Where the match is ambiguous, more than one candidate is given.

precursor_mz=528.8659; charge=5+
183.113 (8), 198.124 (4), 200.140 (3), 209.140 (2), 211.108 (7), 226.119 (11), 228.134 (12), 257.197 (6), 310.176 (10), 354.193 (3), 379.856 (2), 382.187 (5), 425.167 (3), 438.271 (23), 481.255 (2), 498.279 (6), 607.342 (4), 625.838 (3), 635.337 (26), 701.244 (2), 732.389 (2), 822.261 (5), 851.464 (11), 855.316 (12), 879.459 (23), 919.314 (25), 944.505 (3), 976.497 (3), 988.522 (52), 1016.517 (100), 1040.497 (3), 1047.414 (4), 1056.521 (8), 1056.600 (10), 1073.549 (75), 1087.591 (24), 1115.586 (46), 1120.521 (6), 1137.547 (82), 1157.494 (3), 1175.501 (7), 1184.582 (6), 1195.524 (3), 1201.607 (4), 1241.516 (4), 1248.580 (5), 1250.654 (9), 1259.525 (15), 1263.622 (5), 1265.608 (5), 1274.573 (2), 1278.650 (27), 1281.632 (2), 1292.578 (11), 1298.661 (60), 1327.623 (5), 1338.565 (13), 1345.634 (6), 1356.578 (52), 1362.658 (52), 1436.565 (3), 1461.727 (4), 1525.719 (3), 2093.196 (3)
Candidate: NRQVHPFHVYPQPGM[Oxidation]QRFRTE
Conf.: 0.99
Modified residues: oxidation on M15
Formula: C117H174N38O31S
Error: +0.1 ppm
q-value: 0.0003
Source protein: BAG family molecular chaperone regulator 3 (BAG3, O95817)
Protein positions: 105-125
What each peak is: 198.124 (internal-PQ-28), 200.140 (internal-QV-28), 226.119 (internal-PQ), 228.134 (internal-QV), 379.856 (y9(3+)), 382.187 (b3-17), 481.255 (b4-17), 498.279 (b4), 607.342 (a5), 635.337 (b5), 732.389 (b6), 851.464 (a7), 879.459 (b7), 976.497 (y8-64), 988.522 (a8), 1016.517 (b8), 1040.497 (y8), 1073.549 (y9-64), 1087.591 (a9), 1115.586 (b9), 1120.521 (y9-17), 1137.547 (y9), 1201.607 (y10-64), 1248.580 (y10-17), 1250.654 (a10), 1263.622 (y20(2+)), 1265.608 (y10), 1278.650 (b10), 1298.661 (y11-64), 1345.634 (y11-17), 1362.658 (y11), 1461.727 (y12-64), 1525.719 (y12)

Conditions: The sample was obtained from Homo sapiens. The study maps phosphorylation sites on recombinant human Sgk3 kinase purified from two expression hosts, insect Sf9 cells and human HEK 293T cells, to check stimulation loop, turn motif and hydrophobic motif phosphorylation. Each purified protein was digested with GluC and analysed by LC-MS/MS. Sample details: strain: HEK 293T cells (expression host); material: purified recombinant Sgk3 protein; extract: GluC digest. Enzyme used for proteolysis: Glu-C. Instrument: Q Exactive. These are deconvoluted peaks, so an ion of higher charge, the precursor included, can appear at its 1+ m/z.